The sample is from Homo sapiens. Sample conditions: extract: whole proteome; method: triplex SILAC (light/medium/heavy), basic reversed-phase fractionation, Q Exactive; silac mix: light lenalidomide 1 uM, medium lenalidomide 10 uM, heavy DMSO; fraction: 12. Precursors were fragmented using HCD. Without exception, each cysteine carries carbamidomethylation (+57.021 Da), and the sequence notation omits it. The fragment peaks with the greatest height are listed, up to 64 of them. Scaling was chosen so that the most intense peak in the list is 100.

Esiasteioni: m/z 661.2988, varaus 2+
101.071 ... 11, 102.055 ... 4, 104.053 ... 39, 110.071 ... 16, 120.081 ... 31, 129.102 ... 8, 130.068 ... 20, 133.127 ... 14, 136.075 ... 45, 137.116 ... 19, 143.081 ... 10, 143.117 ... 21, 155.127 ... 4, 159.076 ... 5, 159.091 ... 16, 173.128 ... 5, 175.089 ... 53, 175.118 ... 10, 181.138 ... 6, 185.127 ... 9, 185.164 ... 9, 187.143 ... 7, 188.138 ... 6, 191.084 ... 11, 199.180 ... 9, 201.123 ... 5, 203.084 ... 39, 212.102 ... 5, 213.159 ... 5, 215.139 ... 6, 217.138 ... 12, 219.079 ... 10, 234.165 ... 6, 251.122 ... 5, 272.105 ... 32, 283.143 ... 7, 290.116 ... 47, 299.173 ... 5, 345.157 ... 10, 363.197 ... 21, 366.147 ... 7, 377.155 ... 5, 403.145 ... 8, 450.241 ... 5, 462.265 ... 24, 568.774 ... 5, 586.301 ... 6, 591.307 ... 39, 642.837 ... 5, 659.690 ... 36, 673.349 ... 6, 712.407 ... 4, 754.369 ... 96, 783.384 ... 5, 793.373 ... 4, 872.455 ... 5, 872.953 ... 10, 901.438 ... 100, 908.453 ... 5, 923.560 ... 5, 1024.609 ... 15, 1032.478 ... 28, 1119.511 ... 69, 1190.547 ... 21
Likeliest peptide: MASMFYEVSTR
Probability correct: 0.99
Molecular formula: C57H88N14O18S2
Precursor mass error: -0.9 ppm
Intensity explained: 66%
Protein: Multifunctional protein CAD (CAD, P27708)
Precursor neutral mass: 1320.583 Da
Identified fragments:
* 901.438 = y7+
* 754.369 = y6+
* 1119.511 = y9+
* 175.089 = a2+
* 290.116 = b3+
* 136.075 = imm. Y
* 203.084 = b2+
* 104.053 = imm. M
* 591.307 = y5+
* 272.105 = b3-H2O+
* 120.081 = imm. F
* 1032.478 = y8+
* 462.265 = y4+
* 363.197 = y3+
* 1190.547 = y10+
* 191.084 = int SM-CO
* 219.079 = int SM
* 175.118 = y1+
* 403.145 = b4-H2O+
* 366.147 = int SMF
* 159.076 = int AS
* 102.055 = imm. E